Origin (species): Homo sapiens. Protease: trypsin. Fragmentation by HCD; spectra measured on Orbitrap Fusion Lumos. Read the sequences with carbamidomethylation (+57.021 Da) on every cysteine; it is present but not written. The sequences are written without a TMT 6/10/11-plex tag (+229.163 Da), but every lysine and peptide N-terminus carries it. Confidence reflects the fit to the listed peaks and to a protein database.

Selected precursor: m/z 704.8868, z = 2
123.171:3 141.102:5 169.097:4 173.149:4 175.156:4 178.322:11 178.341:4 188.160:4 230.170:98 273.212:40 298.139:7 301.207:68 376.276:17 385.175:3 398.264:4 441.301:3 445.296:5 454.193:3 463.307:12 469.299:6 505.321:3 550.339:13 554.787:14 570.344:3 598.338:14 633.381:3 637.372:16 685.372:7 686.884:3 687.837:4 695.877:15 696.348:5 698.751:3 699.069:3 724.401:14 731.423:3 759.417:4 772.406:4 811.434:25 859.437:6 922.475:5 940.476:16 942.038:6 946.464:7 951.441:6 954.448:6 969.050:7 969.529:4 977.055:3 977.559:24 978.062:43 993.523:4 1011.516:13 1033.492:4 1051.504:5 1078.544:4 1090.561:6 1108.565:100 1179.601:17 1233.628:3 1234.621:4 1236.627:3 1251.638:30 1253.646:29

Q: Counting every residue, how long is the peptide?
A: Its length is 10 residues.

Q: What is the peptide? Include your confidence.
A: APAESSSSSK
Posterior probability: 99%
Lower-ranked matches: nothing close

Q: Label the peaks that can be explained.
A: y1 (376.28) | y2 (463.31) | y3 (550.34) | y4 (637.37) | y5 (724.40) | y6 (811.43) | y7 (940.48) | y8 (1011.52) | y9 (1108.57) | y9^2+ (554.79) | b1 (301.21) | b2 (398.26) | b3 (469.30) | b4 (598.34) | b5 (685.37) | b6 (772.41) | b7 (859.44) | b8 (946.46) | b9 (1033.49) | y2-18 (445.30) | y7-18 (922.48) | y9-18 (1090.56) | a1 (273.21) | a3 (441.30) | a4 (570.34) | precursor-18^2+ (695.88) | internal-PA-28 (141.10) | internal-PA (169.10) | internal-PAE (298.14) | cleaved tag (230.17)

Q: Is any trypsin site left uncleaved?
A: It has none.

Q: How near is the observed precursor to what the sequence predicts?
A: Calc. m/z 704.8878, error -1.5 ppm.